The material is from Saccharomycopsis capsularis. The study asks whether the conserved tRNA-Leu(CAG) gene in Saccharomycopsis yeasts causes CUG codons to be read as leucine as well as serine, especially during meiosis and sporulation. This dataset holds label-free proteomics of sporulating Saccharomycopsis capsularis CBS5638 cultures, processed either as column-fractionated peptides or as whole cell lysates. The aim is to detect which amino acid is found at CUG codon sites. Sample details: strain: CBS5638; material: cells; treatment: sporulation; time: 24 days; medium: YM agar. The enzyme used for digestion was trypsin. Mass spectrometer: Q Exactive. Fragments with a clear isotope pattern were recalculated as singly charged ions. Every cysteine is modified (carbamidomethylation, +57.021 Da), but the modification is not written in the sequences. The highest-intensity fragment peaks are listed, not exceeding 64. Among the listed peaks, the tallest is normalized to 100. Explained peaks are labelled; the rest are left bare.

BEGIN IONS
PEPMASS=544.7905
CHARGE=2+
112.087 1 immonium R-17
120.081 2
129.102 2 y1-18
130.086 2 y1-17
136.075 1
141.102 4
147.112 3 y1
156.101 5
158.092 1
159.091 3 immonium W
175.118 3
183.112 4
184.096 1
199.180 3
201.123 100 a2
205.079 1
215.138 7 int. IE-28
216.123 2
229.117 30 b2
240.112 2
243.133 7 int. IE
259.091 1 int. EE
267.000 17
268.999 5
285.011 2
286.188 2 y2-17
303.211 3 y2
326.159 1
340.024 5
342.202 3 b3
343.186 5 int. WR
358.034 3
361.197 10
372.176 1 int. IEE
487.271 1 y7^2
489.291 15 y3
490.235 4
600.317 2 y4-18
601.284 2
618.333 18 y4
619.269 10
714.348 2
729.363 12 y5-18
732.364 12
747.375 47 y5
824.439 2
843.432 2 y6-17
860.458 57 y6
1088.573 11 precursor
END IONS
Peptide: DLIEEWRK
Estimated confidence: 99%
Mods: none
Molecular formula: C49H77N13O15
Theoretical neutral mass: 1087.5662 Da
Explained intensity: 76%
Backbone bonds with an ion: 7 of 7
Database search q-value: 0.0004